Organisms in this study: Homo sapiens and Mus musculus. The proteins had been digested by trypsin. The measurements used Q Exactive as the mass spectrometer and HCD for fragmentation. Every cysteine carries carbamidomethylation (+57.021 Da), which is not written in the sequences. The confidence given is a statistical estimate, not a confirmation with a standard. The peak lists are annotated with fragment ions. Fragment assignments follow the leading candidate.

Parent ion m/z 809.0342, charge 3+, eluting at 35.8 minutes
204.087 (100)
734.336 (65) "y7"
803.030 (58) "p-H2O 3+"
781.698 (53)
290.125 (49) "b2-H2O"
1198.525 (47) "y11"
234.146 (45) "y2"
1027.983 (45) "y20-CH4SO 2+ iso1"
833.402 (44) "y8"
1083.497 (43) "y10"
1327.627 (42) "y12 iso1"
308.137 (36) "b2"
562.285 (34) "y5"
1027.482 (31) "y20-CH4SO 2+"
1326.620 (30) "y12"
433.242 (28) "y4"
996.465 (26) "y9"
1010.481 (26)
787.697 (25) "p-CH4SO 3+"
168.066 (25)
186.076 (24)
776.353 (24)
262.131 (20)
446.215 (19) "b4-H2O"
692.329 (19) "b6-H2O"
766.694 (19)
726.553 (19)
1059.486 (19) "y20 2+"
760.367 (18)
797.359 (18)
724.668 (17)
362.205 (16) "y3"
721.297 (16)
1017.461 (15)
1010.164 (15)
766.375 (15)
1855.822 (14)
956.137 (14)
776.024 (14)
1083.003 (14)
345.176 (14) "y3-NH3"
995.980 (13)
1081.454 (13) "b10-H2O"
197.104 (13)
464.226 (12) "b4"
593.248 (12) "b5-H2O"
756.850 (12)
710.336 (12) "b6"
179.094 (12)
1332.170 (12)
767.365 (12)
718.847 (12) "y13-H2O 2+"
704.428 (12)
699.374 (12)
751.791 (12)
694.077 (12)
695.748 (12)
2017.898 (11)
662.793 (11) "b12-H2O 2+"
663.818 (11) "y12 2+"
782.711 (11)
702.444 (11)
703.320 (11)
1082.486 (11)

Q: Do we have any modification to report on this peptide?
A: Yes. Present: acetylation on the N-terminus, oxidation on M5 and oxidation on M8.

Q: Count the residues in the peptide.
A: A total of 22 residues.

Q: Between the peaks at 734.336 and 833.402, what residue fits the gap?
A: They sit 99.066 apart, and that matches valine (V) (residue mass 99.068).

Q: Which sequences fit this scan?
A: [Acetyl]-HQGVM[Oxidation]VGM[Oxidation]GQKDSYVGDEAQSK [99%]

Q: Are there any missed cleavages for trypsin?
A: It contains 1, located after K11.

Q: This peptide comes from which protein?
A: Actin, cytoplasmic 2 (ACTG1, P63261, Homo sapiens), residues 40 to 61; it is shared, with other genes numbering 12.

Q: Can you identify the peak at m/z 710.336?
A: Ion b6 is the peak at m/z 710.336: the first 6 residues (HQGVMV), charge 1+.